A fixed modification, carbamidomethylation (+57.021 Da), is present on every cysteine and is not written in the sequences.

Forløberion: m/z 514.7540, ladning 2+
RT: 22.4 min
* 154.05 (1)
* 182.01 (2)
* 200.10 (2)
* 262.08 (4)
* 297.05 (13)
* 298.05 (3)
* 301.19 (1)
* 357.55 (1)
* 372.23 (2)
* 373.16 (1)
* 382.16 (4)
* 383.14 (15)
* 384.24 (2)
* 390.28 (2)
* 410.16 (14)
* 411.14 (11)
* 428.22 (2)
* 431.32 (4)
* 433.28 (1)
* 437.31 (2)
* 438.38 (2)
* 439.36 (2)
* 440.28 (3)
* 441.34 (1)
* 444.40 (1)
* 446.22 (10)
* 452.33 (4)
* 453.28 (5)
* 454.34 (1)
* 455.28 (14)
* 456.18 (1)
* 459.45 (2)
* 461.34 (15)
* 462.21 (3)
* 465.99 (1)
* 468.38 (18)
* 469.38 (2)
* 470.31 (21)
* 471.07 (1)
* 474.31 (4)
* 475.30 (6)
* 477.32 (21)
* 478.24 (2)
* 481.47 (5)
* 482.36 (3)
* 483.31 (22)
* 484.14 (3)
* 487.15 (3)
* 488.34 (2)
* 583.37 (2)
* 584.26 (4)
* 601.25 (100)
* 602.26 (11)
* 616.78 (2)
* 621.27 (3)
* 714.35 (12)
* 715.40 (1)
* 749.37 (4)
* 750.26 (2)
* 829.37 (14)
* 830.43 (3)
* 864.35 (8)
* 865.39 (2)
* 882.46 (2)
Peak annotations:
262.08  y2+ +DK
601.25  y5+ +PNQ
714.35  y6+ +L
829.37  y7+ +D
428.22  b4+
487.15  y4-NH3+
583.37  y5-H2O+
584.26  y5-NH3+
182.01  b2-H2O+
297.05  b3-H2O+
410.16  b4-H2O+
621.27  b6-H2O+
749.37  b7-H2O+
864.35  b8-H2O+
602.26  y5+ 13C
715.40  y6+ 13C
830.43  y7+ 13C
Proposed sequence: QADLPNQDK (confident)
Mods: none
Molecular formula: C42H69N13O17
Intensity explained: 46%
Backbone bonds with an ion: 4 of 8
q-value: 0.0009
Protein: DUF31 domain-containing protein (mhp650, Q5ZZQ7)
Residues: 380-388
Residues whose order the peaks leave open: Q1-A2, P5-Q7, D8-K9

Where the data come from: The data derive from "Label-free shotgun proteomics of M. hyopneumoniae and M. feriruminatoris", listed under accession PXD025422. The study's record names Mesomycoplasma hyopneumoniae 232 and Mycoplasma feriruminatoris. Conditions of this sample: strain: 232; material: cells; medium: Hayflick medium without glucose with 0.5% sodium pyruvate; time: 48 h growth. Digestion of the proteins employed trypsin. Instrument: LTQ Orbitrap Velos (fragmentation by CID). MS2 resolution: low (0.5 m/z tolerance).